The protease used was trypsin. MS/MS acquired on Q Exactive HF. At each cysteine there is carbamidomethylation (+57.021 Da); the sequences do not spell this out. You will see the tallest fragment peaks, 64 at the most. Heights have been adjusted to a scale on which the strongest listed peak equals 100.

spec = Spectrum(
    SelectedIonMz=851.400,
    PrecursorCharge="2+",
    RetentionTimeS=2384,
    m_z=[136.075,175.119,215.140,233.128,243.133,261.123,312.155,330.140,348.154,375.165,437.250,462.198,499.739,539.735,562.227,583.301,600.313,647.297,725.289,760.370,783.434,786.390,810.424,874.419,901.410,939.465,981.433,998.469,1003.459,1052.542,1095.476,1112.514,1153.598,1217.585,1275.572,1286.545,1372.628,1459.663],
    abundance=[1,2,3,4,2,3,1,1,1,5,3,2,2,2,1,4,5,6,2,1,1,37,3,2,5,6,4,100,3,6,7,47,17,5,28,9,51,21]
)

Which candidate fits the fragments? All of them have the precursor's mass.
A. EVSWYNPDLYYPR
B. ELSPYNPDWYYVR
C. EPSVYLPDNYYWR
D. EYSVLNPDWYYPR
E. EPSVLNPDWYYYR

The answer is B.

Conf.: 0.99
Fragment matches: y1 +R at 175.119 | y3 +YV at 437.250 | y4 +Y at 600.313 | y5 +W at 786.390 | y6 +D at 901.410 | y7 +P at 998.469 | y7^2 at 499.739 | y8 +N at 1112.514 | y9 +Y at 1275.572 | y10 +P at 1372.628 | y11 +S at 1459.663 | b2 +EL at 243.133 | y8-17 at 1095.476 | b3-18 at 312.155 | a2 at 215.140 | internal-PY-28 at 233.128 | internal-PY at 261.123 | internal-SPY at 348.154 | internal-PYN at 375.165 | internal-SPYN at 462.198 | internal-PDWY at 562.227 | internal-PDWYY at 725.289 | imm. Y at 136.075